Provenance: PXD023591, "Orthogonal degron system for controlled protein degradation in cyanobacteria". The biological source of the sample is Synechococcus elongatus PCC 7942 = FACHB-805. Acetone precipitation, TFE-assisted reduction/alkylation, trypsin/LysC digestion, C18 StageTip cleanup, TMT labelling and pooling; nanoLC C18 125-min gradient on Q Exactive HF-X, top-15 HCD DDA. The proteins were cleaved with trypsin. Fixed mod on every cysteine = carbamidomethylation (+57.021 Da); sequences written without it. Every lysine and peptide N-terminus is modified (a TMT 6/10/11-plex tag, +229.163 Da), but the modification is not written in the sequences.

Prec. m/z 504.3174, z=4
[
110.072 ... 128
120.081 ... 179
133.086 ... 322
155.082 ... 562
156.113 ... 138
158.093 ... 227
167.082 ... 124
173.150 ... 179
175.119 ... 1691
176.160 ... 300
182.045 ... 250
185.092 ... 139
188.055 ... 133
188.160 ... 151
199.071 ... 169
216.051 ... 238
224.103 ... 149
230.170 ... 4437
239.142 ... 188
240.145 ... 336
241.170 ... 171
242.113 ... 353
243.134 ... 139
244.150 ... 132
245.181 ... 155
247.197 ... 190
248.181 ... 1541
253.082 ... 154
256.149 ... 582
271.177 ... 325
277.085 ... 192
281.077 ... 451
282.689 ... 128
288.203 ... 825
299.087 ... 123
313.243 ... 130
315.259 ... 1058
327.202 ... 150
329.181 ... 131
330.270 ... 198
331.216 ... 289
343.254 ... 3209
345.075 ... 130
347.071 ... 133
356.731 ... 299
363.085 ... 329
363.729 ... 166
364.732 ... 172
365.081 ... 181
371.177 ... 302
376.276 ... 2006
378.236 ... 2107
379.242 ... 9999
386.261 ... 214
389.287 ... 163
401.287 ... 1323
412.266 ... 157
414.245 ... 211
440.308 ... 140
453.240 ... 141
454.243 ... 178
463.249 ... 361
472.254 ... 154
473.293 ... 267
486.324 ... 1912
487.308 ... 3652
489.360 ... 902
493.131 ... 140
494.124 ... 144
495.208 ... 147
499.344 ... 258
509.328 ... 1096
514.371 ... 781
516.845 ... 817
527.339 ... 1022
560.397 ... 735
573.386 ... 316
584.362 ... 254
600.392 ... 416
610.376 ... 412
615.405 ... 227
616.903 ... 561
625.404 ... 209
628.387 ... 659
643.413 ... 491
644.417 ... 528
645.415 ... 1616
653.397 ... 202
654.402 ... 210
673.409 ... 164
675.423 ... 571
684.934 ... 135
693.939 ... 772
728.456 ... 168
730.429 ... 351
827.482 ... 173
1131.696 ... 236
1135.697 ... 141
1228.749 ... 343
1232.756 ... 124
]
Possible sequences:
1) IPSTPGSLKDALK (99%)
Monoisotopic mass: 2013.2443 Da
Explained intensity: 37%
Measured neutral mass: 2013.240 Da
Explained peaks: internal PGS-H2O 224.103 | tag ion 230.170 | internal PGS 242.113 | y2++ 245.181 | a1 315.259 | b1 343.254 | y1 376.276 | b2 440.308 | y2 489.360 | a3 499.344 | b3-H2O 509.328 | y5++ 516.845 | b3 527.339 | y3 560.397 | y6++ 573.386 | a4 600.392 | b4-H2O 610.376 | internal GSLK 615.405 | y7++ 616.903 | b4 628.387 | y8++ 645.415 | internal SLKD 673.409 | y4 675.423 | y9-H2O++ 684.934 | y9++ 693.939 | internal PGSLKD 827.482